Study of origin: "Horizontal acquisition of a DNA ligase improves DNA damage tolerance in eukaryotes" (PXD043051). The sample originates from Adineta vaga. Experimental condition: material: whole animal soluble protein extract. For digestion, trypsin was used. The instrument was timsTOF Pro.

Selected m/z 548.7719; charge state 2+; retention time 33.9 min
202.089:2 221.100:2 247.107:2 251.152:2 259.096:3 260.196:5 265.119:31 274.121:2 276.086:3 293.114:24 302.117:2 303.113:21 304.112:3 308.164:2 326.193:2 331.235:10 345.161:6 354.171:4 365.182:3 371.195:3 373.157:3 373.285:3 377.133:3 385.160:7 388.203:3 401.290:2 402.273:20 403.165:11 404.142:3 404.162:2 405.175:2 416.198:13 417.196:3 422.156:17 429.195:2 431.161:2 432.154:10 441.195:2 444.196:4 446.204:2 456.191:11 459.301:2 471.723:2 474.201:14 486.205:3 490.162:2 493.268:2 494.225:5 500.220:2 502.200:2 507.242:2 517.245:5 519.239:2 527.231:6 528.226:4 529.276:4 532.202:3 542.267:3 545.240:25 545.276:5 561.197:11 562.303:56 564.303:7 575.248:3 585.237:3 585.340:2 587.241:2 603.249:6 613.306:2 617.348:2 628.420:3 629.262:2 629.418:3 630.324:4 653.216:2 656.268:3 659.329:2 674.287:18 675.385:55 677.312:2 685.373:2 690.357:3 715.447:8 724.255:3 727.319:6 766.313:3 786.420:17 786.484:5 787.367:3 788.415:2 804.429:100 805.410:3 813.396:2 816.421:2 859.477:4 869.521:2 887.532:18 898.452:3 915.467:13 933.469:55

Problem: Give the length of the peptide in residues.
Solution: It has 9 residues.

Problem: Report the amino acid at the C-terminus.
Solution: Lysine, written K.

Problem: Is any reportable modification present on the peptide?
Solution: The answer is yes: carbamidomethylation on C5.

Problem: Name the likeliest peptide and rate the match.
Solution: YEEIC(cam)AAIK
How sure: near certain

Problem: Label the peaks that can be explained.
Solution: 260.196 -> y2, 265.119 -> a2, 274.121 -> int IC(cam), 293.114 -> b2, 303.113 -> int C(cam)AA, 331.235 -> y3, 345.161 -> int IC(cam)A, 402.273 -> y4, 403.165 -> int EIC(cam), 404.142 -> b3-H2O, 416.198 -> int IC(cam)AA, 422.156 -> b3, 474.201 -> int EIC(cam)A, 545.276 -> y5-NH3, 562.303 -> y5, 675.385 -> y6, 766.313 -> b6, 786.420 -> y7-H2O, 804.429 -> y7, 915.467 -> y8-H2O, 933.469 -> y8

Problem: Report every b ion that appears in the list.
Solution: b2, b3 and b6.

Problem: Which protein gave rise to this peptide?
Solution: Glyceraldehyde-3-phosphate dehydrogenase (EDS130_LOCUS35427, A0A815K348, Adineta ricciae), residues 256 to 264.

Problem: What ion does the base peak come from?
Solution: m/z 804.429 corresponds to y7, i.e. the last 7 residues (EICAAIK), charge 1+.